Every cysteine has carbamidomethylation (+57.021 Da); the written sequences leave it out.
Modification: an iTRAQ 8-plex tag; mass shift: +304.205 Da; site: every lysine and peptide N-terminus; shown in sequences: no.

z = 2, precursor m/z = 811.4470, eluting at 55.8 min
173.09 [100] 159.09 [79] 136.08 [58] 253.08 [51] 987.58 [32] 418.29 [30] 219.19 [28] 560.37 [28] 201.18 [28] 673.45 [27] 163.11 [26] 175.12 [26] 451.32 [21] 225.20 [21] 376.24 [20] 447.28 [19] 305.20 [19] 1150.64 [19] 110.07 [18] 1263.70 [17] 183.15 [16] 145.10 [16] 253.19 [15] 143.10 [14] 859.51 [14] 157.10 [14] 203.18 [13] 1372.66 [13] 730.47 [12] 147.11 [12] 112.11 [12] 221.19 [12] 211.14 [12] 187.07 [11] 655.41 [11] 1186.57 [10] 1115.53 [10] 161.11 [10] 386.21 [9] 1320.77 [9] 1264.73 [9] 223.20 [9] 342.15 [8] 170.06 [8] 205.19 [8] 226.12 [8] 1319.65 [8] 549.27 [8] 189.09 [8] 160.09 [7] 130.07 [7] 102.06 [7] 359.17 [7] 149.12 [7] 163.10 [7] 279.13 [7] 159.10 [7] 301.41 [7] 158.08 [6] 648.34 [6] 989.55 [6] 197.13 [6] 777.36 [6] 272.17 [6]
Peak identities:
173.09,y2
359.17,y3
376.24,b1
447.28,b2
560.37,b3
673.45,b4
730.47,b5
859.51,b6
987.58,b7
1150.64,b8
1263.70,b9
102.06,imm. E
136.08,imm. Y
159.09,imm. W
Putative IDs:
  AAILGEQYLWPG, secure
Calculated monoisotopic mass: 1620.8818 Da | Precursor mass error: -1.5 ppm | Intensity explained: 40% | Bonds covered: 10 of 11 | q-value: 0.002 | Observed mass: 1620.879 Da | Stretches of unproven order: P11-G12

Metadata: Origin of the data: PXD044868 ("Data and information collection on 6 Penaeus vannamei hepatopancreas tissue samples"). The sample is from Penaeus vannamei. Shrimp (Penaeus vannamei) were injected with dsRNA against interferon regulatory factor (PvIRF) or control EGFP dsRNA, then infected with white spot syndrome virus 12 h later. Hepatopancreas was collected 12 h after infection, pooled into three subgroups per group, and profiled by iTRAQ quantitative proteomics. Sample conditions: material: hepatopancreas; treatment: white spot syndrome virus infection; time: 12 h post infection. For digestion, trypsin was used. Run on Q Exactive HF.